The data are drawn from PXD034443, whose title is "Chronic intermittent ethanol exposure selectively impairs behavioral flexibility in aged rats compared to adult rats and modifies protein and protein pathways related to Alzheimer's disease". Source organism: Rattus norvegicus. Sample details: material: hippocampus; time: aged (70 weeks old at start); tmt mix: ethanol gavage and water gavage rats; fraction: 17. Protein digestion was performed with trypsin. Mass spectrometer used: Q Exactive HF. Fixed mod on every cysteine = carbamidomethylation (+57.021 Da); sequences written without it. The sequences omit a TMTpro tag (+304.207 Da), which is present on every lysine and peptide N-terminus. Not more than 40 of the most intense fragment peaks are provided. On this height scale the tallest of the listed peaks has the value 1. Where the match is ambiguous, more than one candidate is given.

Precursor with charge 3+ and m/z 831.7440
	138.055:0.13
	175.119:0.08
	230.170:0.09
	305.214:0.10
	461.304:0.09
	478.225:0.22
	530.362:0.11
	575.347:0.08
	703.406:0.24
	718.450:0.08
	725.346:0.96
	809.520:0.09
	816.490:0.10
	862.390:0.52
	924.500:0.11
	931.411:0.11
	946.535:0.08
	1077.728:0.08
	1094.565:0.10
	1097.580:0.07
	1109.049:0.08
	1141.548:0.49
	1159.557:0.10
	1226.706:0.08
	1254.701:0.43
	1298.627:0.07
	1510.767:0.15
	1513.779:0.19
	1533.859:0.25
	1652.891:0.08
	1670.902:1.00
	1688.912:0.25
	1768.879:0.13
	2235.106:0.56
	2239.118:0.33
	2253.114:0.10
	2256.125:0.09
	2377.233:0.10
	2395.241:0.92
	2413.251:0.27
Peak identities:
* 175.119 = y1
* 924.500 = y9
* 1298.627 = y12
* 305.214 = intact tag
Call: DSQATAMSVDCVGQHAVLSGR
Confidence: 0.60
Next best: n/a
Precursor neutral mass: 2492.210 Da